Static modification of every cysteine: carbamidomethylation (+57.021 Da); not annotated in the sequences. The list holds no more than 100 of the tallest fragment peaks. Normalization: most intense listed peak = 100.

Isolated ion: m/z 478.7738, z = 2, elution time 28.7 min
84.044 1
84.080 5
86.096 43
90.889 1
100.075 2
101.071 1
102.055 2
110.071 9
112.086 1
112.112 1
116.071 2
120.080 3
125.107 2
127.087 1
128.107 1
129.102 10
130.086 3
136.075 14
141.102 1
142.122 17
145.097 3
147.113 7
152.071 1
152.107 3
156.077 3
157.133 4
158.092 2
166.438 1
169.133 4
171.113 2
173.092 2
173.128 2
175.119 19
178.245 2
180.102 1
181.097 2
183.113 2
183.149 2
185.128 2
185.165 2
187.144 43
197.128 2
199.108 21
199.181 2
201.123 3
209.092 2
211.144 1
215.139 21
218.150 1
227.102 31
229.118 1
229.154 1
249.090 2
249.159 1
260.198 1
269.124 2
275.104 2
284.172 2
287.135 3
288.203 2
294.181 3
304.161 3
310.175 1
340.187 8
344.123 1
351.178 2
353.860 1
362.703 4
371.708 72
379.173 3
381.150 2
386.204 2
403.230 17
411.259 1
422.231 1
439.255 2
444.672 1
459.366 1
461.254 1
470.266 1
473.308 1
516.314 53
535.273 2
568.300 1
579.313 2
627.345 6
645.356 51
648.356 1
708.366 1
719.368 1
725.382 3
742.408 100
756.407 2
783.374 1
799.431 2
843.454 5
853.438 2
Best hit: ITPEIVER
How sure: very strong, 99%
PTMs: none; Formula: C42H73N11O14; Calculated mass: 955.5338 Da; Precursor error: -0.8 ppm; Share of listed intensity explained: 77%; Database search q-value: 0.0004; Measured neutral mass: 955.533 Da; Stretches of unproven order: none
Peak assignments: 742.408 y6+, 371.708 y6++, 516.314 y4+, 645.356 y5+, 86.096 imm(L/I), 187.144 a2+, 227.102 internal PE, 215.139 b2+, 199.108 internal TP, 175.119 y1+, 403.230 y3+, 340.187 internal PEI, 627.345 y5-H2O+, 843.454 y7+, 362.703 y6-H2O++, 304.161 y2+, 287.135 y2-NH3+, 294.181 b3-H2O+, 725.382 y6-NH3+, 201.123 internal VE-CO, 386.204 y3-NH3+, 197.128 b2-H2O+, 181.097 internal TP-H2O, 171.113 internal TP-CO, 439.255 internal PEIV, 209.092 internal PE-H2O, 102.055 imm(E), 158.092 y1-NH3+, 84.044 imm(E-H2O), 568.300 internal PEIVE, 422.231 y7++, 229.118 internal VE, 112.086 imm(R-NH3)

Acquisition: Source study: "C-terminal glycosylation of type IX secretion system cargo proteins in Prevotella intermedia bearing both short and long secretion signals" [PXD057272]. This sample is of Prevotella intermedia ATCC 25611 = DSM 20706 origin. Sample conditions: strain: ATCC 25611; medium: brain-heart infusion and tryptic soy broth with hemin, vitamin K and cysteine; time: 24 h growth. Enzyme: trypsin. Analysis was carried out on Orbitrap Fusion Lumos.